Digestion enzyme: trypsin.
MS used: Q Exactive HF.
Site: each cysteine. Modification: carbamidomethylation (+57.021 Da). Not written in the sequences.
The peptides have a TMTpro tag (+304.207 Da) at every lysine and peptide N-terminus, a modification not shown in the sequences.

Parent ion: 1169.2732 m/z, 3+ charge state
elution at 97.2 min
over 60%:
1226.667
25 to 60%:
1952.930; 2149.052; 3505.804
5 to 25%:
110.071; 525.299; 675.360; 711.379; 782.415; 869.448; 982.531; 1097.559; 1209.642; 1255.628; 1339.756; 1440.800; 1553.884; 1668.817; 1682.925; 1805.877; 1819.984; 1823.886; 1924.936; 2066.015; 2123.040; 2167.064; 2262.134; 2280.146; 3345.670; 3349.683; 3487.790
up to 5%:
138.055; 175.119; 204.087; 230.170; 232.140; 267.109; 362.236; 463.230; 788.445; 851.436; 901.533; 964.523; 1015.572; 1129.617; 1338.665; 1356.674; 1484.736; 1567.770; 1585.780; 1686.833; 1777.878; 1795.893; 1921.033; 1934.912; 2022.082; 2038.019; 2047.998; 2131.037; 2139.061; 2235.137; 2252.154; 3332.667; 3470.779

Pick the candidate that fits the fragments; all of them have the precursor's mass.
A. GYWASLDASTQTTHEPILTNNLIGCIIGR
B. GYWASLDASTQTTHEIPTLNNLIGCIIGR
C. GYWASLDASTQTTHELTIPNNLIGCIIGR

GYWASLDASTQTTHELTIPNNLIGCIIGR, labeled C.

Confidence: 99%
Annotated peaks: {"H immonium": 110.071, "y1": 175.119, "y2": 232.140, "internal HE": 267.109, "b1": 362.236, "b2": 525.299, "y6": 675.360, "b3": 711.379, "b4": 782.415, "y7": 788.445, "b5-H2O": 851.436, "b5": 869.448, "y8": 901.533, "b6-H2O": 964.523, "b6": 982.531, "y9": 1015.572, "b7": 1097.559, "y10": 1129.617, "y11-NH3": 1209.642, "y11": 1226.667, "b9": 1255.628, "b10-H2O": 1338.665, "y12": 1339.756, "b10": 1356.674, "y13": 1440.800, "b11": 1484.736, "y14": 1553.884, "b12-H2O": 1567.770, "b12": 1585.780, "b13-H2O": 1668.817, "y15": 1682.925, "b13": 1686.833, "a14": 1795.893, "b14-H2O": 1805.877, "y16": 1819.984, "b14": 1823.886, "y17": 1921.033, "a15": 1924.936, "b15-H2O": 1934.912, "b15": 1952.930, "y18": 2022.082, "a16": 2038.019, "b16-H2O": 2047.998, "b16": 2066.015, "a17": 2139.061, "b17-H2O": 2149.052, "b17": 2167.064, "a18": 2252.154, "b18-H2O": 2262.134, "b18": 2280.146, "parent": 3505.804}